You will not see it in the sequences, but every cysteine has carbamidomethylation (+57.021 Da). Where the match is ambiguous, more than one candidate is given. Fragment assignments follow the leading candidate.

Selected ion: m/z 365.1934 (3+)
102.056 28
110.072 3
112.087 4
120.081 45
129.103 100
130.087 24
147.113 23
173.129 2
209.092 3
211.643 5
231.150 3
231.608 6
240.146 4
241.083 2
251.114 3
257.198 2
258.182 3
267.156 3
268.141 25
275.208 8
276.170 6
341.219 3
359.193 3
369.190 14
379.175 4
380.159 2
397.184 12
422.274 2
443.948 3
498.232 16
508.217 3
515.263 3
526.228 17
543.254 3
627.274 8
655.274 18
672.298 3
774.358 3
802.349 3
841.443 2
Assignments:
ion	m/z
y1 +K	147.113
y2 +K	275.208
y3 +F	422.274
y3++	211.643
b4	543.254
b5 +E	672.298
y1-H2O	129.103
y1-NH3	130.087
y2-H2O	257.198
y2-NH3	258.182
b2-H2O	267.156
b2-NH3	268.141
b3-NH3	397.184
b4-NH3	526.228
b5-NH3	655.274
precursor-H2O+++	359.193
int. FK	276.170
Imm-E	102.056
Imm-R-NH3	112.087
Imm-F	120.081
Suggested sequence: QREEEFKK
Probability correct: 99%
Modifications: none
Chemical formula: C47H76N14O16
Calculated monoisotopic mass: 1092.5564 Da
Share of listed intensity explained: 79%
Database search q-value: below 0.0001
Source protein: Tryptophanase (tnaA, A0AAE6M6Z0)
Residues the ladder does not order: Q1-E4

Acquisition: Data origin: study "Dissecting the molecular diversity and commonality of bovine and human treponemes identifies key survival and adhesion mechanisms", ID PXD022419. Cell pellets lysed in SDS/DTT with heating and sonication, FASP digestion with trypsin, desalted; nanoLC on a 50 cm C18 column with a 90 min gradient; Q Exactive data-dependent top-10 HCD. Sample conditions: material: cell pellet. Proteins were cut into peptides with trypsin. Instrument | Q Exactive.